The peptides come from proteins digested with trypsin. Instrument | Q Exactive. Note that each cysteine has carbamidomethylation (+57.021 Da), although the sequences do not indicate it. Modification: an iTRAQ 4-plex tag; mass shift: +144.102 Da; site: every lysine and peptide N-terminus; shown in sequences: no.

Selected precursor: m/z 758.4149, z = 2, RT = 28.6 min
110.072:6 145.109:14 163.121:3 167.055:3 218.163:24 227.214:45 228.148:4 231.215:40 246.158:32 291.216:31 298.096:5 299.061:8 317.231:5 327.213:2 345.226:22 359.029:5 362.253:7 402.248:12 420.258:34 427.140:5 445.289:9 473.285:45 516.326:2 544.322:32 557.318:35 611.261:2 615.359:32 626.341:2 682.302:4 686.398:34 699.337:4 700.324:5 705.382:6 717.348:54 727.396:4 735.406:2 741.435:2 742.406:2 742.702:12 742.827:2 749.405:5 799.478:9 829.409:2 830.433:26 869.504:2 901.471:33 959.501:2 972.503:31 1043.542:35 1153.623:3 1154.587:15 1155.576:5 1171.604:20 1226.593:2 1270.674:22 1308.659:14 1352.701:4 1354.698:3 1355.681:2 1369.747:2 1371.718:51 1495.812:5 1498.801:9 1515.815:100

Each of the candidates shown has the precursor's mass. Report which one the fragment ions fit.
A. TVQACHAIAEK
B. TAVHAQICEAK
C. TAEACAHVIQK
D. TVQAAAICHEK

D, peptide TVQAAAICHEK. b and y ions matched in the spectrum: 10 for A, 5 for B, 4 for C and 17 for D.

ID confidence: firm, 99%
Matched peaks: 291.216 -> y1 | 420.258 -> y2 | 557.318 -> y3 | 717.348 -> y4 | 830.433 -> y5 | 901.471 -> y6 | 972.503 -> y7 | 1043.542 -> y8 | 1171.604 -> y9 | 1270.674 -> y10 | 246.158 -> b1 | 345.226 -> b2 | 473.285 -> b3 | 544.322 -> b4 | 615.359 -> b5 | 686.398 -> b6 | 799.478 -> b7 | 402.248 -> y2-H2O | 699.337 -> y4-H2O | 700.324 -> y4-NH3 | 1154.587 -> y9-NH3 | 327.213 -> b2-H2O | 218.163 -> a1 | 317.231 -> a2 | 445.289 -> a3 | 516.326 -> a4 | 749.405 -> precursor-H2O(2+) | 1515.815 -> precursor | 298.096 -> internal CH | 427.140 -> internal CHE | 110.072 -> immonium H | 145.109 -> tag ion